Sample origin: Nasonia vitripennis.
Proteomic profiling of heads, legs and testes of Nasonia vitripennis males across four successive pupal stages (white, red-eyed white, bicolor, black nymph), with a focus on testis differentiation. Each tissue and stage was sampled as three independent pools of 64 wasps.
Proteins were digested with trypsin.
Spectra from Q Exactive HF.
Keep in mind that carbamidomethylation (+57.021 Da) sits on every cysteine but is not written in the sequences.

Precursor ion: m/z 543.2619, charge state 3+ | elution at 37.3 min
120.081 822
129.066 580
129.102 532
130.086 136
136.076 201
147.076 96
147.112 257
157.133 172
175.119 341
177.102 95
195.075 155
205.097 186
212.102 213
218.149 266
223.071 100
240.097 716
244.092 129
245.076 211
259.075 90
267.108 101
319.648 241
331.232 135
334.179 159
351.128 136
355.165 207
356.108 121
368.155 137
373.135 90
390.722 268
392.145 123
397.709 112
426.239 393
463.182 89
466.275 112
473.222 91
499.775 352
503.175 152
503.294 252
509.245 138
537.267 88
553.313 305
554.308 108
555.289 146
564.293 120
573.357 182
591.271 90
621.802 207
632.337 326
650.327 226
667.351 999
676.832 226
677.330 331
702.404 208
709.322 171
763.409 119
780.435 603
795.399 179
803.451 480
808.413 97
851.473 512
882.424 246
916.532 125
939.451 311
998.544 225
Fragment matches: 175.119 (y(1) +R), 466.275 (y(3) +YK), 553.313 (y(4) +S), 667.351 (y(5) +N), 334.179 (y(5)(2+)), 780.435 (y(6) +I), 390.722 (y(6)(2+)), 851.473 (y(7) +A), 426.239 (y(7)(2+)), 998.544 (y(8) +F), 499.775 (y(8)(2+)), 564.293 (y(9)(2+) +E), 650.327 (y(5)-17), 763.409 (y(6)-17), 555.289 (y(9)-18(2+)), 676.832 (y(11)-18(2+)), 677.330 (y(11)-17(2+)), 240.097 (b(2)-18), 368.155 (b(3)-18), 244.092 (internal QD), 245.076 (internal DE), 373.135 (internal QDE), 392.145 (internal DEF), 463.182 (internal DEFA), 120.081 (imm F), 136.076 (imm Y)
Possible peptides:
1) EQQDEFAINSYKR (confidence 0.99)
Modifications: none; Molecular formula: C70H106N20O25; Organism: Nasonia vitripennis; Precursor neutral mass: 1626.764 Da; Residues whose order the peaks leave open: E1-D4, Y11-K12
Likely co-fragmented peptide: FGSYESQLR, charge 2, m/z 543.76; its peaks: 205.097 (b(2)), 503.294 (y(4)), 632.337 (y(5)), 795.399 (y(6)), 939.451 (y(8))